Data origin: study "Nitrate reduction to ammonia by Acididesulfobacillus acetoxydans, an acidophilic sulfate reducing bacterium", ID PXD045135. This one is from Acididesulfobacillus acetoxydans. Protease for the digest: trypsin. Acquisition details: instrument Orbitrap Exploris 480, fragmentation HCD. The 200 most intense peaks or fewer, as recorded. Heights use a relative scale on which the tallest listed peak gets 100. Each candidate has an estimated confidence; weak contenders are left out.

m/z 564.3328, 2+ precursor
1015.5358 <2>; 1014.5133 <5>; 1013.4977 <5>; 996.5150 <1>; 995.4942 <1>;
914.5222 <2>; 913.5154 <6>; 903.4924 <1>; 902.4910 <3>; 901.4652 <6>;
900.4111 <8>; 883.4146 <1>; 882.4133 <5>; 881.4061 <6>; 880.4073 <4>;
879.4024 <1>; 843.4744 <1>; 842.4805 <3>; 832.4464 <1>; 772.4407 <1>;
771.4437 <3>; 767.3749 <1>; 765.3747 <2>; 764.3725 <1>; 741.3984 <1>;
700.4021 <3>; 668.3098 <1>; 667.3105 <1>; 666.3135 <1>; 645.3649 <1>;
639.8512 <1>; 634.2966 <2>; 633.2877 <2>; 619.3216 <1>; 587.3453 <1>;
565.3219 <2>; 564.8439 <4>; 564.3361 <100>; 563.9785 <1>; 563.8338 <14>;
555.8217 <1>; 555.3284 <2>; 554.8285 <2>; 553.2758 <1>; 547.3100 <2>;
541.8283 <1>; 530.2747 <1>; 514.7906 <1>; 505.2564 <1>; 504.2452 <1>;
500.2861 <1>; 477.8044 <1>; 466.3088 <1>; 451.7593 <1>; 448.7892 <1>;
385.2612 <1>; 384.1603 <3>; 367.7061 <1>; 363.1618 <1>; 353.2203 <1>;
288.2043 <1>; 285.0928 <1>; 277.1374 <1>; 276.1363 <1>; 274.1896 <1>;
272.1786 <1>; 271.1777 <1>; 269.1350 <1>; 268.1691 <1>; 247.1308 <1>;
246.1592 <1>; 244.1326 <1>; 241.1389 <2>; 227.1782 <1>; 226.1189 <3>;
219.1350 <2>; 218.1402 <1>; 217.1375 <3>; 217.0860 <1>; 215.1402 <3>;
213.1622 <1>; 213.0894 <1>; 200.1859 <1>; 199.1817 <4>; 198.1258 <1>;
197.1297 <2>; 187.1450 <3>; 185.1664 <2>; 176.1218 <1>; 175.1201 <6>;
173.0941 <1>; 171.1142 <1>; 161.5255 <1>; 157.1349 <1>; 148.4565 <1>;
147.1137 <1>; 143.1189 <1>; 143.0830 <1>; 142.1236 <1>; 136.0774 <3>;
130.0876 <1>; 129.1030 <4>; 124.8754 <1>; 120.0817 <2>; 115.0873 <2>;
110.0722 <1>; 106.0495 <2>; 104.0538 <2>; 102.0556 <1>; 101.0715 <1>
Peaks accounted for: 175.1201 is y1; 385.2612 is y3; 500.2861 is y4; 700.4021 is y6; 771.4437 is y7; 842.4805 is y8; 913.5154 is y9; 215.1402 is b2; 197.1297 is b2-H2O; 268.1691 is b3-H2O; 187.1450 is a2; 226.1189 is internal TAA-H2O; 244.1326 is internal TAA; 176.1218 is y1 13C; 772.4407 is y7 13C; 914.5222 is y9 13C
Proposed peptide: ITAAASLDLPR
Est. probability: 0.90
Competing matches: none
Modifications: none; Chemical formula: C49H86N14O16; Monoisotopic mass: 1126.6346 Da; Matched intensity: 13%; Bond coverage: 7 of 10; Taxon: Acididesulfobacillus acetoxydans